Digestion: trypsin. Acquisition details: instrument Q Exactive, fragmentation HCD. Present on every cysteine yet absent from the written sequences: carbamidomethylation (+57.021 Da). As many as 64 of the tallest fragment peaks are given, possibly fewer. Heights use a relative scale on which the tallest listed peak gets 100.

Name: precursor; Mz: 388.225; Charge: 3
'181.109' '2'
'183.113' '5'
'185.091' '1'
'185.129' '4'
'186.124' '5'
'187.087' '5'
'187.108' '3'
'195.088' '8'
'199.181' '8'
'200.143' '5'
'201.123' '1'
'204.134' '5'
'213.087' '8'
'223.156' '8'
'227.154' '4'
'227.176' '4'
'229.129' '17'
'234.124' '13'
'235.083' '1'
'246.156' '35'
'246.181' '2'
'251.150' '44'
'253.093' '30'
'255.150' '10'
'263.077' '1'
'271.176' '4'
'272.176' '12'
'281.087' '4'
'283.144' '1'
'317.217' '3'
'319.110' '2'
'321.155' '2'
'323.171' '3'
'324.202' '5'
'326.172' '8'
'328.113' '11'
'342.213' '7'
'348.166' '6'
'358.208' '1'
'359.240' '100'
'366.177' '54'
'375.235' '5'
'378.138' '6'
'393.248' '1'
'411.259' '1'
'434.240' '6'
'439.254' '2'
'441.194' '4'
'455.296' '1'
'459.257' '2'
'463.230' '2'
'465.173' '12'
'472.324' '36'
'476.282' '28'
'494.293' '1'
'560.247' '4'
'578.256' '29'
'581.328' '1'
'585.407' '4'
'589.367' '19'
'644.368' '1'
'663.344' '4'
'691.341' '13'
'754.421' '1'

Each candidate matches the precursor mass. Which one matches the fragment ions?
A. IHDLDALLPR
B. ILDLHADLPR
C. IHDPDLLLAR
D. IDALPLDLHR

C - IHDPDLLLAR. For the b and y ions, the match counts are 3 for A, 2 for B, 10 for C and 0 for D.

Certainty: firm
Fragment matches:
DP-28 internal	185.091
LA internal	185.129
LL-28 internal	199.181
DP internal	213.087
a2	223.156
LL internal	227.176
y2-17	229.129
y2	246.156
b2	251.150
HD internal	253.093
PDL internal	326.172
DPD internal	328.113
y3-17	342.213
b3-18	348.166
y3	359.240
b3	366.177
PDLL internal	439.254
DPDL internal	441.194
y4-17	455.296
b8^2+	459.257
b4	463.230
HDPD internal	465.173
y4	472.324
b5-18	560.247
b5	578.256
y5	585.407
a6	663.344
b6	691.341